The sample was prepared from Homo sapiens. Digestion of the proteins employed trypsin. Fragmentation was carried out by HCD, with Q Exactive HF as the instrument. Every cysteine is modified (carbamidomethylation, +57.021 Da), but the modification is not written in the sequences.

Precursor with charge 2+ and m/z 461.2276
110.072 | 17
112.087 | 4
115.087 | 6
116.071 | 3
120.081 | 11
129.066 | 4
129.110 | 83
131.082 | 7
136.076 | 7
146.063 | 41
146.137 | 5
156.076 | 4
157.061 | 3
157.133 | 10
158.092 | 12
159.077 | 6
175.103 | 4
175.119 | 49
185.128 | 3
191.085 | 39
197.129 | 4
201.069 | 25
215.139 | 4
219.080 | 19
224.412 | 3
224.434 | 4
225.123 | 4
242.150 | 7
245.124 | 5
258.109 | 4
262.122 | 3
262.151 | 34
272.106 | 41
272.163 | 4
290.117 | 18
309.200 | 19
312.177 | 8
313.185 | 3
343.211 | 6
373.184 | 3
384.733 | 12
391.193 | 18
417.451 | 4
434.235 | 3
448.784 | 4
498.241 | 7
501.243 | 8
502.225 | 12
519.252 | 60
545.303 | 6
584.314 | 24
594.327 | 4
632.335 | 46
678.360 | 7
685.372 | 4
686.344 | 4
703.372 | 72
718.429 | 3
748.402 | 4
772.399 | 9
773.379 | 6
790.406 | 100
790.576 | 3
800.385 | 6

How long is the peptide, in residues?
8 residues.

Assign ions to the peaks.
- y1, 175.119
- y2, 262.151
- y3, 391.193
- y4, 519.252
- y5, 632.335
- y6, 703.372
- y7, 790.406
- b2, 219.080
- b3, 290.117
- y1-NH3, 158.092
- y2-NH3, 245.124
- y3-H2O, 373.184
- y4-H2O, 501.243
- y4-NH3, 502.225
- y6-NH3, 686.344
- y7-H2O, 772.399
- y7-NH3, 773.379
- b2-H2O, 201.069
- b3-H2O, 272.106
- a2, 191.085
- a3, 262.122
- SA-CO internal, 131.082
- AL-CO internal, 157.133
- SA internal, 159.077
- AL internal, 185.128
- LQ internal, 242.150
- QE internal, 258.109
- ALQ internal, 313.185
- immonium R-NH3, 112.087

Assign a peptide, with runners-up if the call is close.
MSALQESR (very strong, 99%)

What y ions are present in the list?
y1, y2, y3, y4, y5, y6 and y7.